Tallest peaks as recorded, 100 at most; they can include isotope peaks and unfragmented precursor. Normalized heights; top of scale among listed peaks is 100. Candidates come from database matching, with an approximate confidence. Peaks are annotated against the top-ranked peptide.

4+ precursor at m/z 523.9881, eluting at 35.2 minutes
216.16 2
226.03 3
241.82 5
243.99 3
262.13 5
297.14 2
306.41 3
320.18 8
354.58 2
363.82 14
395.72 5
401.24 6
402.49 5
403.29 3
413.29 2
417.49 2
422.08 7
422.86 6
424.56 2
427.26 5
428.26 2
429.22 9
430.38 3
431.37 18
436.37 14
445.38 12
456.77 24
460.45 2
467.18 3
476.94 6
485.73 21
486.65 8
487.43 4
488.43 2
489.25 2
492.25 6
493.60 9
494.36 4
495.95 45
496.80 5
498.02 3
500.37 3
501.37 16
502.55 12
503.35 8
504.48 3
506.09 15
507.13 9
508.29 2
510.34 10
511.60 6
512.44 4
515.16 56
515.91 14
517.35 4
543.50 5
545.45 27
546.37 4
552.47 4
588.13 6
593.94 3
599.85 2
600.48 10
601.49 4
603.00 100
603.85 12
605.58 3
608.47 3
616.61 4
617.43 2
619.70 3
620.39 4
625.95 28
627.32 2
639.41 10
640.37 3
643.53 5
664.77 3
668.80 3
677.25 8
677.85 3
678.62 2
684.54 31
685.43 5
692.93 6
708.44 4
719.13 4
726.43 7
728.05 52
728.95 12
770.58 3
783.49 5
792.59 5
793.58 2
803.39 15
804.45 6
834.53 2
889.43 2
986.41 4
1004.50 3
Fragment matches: y2 262.13 | y4 506.09 | y8^2 431.37 | y9^2 495.95 | y10^2 545.45 | y11^2 603.00 | y12^2 684.54 | y12^3 456.77 | y13^2 728.05 | y13^3 485.73 | b5 510.34 | b6 639.41 | b7 726.43 | b7^2 363.82 | b8 889.43 | b8^2 445.38 | b9 1004.50 | b6 iso1 640.37
Best candidate: DGHTVESYDVEAGKVDEDK (99%)
Modifications: none
Intensity explained: 45%
Backbone bonds with an ion: 9 of 18
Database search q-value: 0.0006
Organism: Butyrivibrio fibrisolvens
Precursor neutral mass: 2091.923 Da
Stretches of unproven order: D1-V5, A12-V15, D16-E17, D18-K19

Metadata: Conditions of this sample: medium: YCFA medium. Protease: trypsin. The fragmentation method was CID. Fragment m/z values are accurate only to about 0.5.